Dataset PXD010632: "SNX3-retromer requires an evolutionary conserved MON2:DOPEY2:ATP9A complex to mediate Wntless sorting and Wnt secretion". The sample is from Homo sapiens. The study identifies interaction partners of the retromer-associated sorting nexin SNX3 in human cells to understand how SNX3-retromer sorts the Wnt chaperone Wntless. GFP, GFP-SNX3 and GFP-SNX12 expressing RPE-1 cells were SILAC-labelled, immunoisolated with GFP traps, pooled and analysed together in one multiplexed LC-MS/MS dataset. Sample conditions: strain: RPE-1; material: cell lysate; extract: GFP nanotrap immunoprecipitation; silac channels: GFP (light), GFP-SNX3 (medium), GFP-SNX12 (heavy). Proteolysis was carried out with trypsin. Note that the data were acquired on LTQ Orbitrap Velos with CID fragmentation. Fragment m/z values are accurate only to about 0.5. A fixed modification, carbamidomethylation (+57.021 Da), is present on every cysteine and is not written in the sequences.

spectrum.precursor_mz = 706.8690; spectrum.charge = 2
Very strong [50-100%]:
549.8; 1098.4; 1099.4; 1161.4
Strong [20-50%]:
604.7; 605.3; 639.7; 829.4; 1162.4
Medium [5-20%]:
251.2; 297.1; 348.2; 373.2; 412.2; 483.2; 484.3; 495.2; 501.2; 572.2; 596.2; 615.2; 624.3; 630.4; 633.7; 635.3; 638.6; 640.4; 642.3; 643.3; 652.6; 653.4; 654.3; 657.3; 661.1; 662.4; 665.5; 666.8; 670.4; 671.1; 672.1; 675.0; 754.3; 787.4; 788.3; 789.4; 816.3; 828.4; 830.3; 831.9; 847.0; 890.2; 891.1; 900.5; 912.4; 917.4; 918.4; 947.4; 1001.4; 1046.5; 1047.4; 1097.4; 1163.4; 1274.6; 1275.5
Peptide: VSQPTAEQAQAFK(+8)
Certainty: high, 99%
PTMs: a heavy SILAC label on K13
Monoisotopic mass: 1411.7187 Da
Bond coverage: 8 of 12
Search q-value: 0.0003
Residues the ladder does not order: S2-Q3, E7-Q8, A11-K13
Peaks accounted for: y3 +AFK(+8) (373.2), y4 +Q (501.2), y5 +A (572.2), y7 +EQ (829.4), y8 +A (900.5), y9 +T (1001.4), y10 +P (1098.4), y10++ (549.8), y12++ +SQ (657.3), b4 (412.2), b9 (912.4), y4-H2O (483.2), b3-H2O (297.1), b5-H2O (495.2), y7 iso1 (830.3), y10 iso1 (1099.4)